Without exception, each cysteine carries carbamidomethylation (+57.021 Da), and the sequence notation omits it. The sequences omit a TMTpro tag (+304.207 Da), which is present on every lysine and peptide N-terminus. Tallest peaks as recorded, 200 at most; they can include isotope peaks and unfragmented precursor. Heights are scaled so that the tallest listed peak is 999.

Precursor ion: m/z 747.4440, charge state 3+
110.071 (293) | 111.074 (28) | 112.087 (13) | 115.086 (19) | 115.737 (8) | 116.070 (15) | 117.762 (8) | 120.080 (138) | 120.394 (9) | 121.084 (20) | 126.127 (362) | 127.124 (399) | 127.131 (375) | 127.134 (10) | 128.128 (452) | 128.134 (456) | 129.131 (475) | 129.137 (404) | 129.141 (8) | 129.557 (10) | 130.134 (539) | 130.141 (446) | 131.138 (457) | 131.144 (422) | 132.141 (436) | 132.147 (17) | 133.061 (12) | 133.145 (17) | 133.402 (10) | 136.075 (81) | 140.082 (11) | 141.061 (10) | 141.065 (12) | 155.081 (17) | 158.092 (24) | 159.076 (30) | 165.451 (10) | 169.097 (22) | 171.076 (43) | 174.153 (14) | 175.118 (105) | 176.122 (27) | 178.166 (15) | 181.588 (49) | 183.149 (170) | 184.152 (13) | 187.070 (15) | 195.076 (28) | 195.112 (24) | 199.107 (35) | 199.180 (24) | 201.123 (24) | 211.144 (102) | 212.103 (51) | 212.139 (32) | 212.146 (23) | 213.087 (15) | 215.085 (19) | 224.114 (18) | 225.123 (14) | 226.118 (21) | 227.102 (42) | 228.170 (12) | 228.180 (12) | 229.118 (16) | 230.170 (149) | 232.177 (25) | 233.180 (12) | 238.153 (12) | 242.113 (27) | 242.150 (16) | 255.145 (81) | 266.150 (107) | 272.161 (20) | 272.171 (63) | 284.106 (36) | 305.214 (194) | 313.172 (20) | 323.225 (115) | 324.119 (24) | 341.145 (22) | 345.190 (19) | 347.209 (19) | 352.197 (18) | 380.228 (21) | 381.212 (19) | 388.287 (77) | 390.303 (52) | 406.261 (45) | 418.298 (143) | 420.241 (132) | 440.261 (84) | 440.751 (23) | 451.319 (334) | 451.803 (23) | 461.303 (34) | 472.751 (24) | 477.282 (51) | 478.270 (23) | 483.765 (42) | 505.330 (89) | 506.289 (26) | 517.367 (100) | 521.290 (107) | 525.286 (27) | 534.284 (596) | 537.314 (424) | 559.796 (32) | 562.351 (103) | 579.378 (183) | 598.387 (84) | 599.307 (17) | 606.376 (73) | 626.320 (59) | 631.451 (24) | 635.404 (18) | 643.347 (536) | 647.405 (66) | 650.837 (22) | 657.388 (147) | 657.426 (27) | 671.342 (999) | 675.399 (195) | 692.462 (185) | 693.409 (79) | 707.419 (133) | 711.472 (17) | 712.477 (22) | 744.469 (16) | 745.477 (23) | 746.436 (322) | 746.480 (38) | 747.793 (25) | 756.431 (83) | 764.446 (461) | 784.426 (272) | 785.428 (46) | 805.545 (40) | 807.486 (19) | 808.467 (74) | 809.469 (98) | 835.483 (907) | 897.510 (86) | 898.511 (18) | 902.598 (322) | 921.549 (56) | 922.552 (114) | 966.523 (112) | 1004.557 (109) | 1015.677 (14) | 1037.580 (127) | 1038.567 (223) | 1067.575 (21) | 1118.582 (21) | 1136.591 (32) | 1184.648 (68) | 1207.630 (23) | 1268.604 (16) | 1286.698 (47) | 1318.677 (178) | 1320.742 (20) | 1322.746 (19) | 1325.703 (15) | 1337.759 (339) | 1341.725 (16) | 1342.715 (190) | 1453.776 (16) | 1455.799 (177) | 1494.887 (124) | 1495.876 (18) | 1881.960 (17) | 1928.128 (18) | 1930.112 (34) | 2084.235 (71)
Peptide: TVTSAAMTSALPIIQK (99%)
PTMs: only the fixed ones | Chemical formula: C87[13C]14H176N20[15N]4O29S | Share of listed intensity explained: 48% | Cleavages seen: 14 of 15 | Protein: Perilipin-2 (Plin2, P43883) | Protein positions: 56-71 | Taxon: Mus musculus | Precursor neutral mass: 2239.310 Da | Residues the ladder does not order: S9-A10
Annotated peaks:
y1 451.319
y2 579.378
y3 692.462
y4 805.545
y5 902.598
y5++ 451.803
y6 1015.677
b1 406.261
b2 505.330
b3 606.376
b4 693.409
b5 764.446
b6 835.483
b7 966.523
b8 1067.575
y2-NH3 562.351
y13-NH3++ 809.469
b4-H2O 675.399
b9-H2O 1136.591
b10-H2O 1207.630
a6 807.486
int(SAL) 272.161
tag ion 305.214
reporter ion 126.127
reporter ion 127.124
reporter ion 127.131
reporter ion 127.134
reporter ion 128.128
reporter ion 128.134
reporter ion 129.131
reporter ion 129.137
reporter ion 129.141
reporter ion 130.134
reporter ion 130.141
reporter ion 131.138
reporter ion 131.144
reporter ion 132.141
reporter ion 132.147
reporter ion 133.145
Likely interfering peptide: DNHLLGTFDLTGIPPAPR, 3+, precursor 746.74. Ions: y1 175.118, y2 272.171, y4 440.261, b2 534.284, y5 537.314, b3 671.342, y7 707.419, b4 784.426, y8 808.467, b5 897.510, y9 921.549

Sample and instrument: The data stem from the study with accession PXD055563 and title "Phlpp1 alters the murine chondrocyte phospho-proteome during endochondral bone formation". Sample from Mus musculus. Recorded for this sample: material: chondrocytes; extract: total protein (unenriched); fraction: 07. Protease: trypsin. The instrument used was Orbitrap Fusion Lumos.